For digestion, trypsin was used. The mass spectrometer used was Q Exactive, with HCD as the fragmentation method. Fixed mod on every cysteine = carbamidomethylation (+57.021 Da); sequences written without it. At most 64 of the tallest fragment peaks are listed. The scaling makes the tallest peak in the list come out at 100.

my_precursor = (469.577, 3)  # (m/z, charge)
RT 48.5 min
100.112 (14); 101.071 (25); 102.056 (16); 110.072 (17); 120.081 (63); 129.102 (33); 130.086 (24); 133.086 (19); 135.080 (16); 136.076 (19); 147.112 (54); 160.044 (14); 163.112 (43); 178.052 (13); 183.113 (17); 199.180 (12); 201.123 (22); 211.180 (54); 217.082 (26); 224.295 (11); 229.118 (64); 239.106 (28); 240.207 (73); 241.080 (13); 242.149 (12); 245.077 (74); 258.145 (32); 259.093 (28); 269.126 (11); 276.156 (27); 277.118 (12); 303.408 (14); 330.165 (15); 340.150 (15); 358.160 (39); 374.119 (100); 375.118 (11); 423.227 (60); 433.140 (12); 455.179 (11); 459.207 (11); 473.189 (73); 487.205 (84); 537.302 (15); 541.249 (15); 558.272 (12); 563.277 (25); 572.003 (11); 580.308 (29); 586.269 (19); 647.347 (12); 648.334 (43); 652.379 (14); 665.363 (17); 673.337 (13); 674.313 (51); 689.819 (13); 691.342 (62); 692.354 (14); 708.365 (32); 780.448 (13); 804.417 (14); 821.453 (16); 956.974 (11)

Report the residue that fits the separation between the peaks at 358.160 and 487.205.
The peaks are 129.045 apart, matching glutamate (E) with residue mass 129.043.

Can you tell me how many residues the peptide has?
Residue count: 11.

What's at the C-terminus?
K = lysine.

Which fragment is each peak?
m/z 101.071: Imm-Q
m/z 102.056: Imm-E
m/z 120.081: Imm-F
m/z 129.102: y1-H2O
m/z 130.086: y1-NH3
m/z 147.112: y1
m/z 201.123: a2
m/z 229.118: b2
m/z 258.145: y2-H2O
m/z 276.156: y2
m/z 330.165: a3
m/z 340.150: b3-H2O
m/z 358.160: b3
m/z 374.119: DEE internal
m/z 423.227: y3
m/z 459.207: a4
m/z 473.189: DEEV internal
m/z 487.205: b4
m/z 563.277: y4-NH3
m/z 580.308: y4
m/z 586.269: b5
m/z 691.342: y5-NH3
m/z 708.365: y5
m/z 804.417: y6-NH3
m/z 821.453: y6

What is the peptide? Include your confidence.
IDEEVIQR[+0.9840]FEK [90%]

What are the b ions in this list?
b2, b3, b4 and b5.

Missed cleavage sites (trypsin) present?
No site was missed.

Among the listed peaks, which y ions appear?
y1, y2, y3, y4, y5 and y6.

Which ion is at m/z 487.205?
Identity of m/z 487.205: b4 - the first 4 residues (IDEE), charge 1+.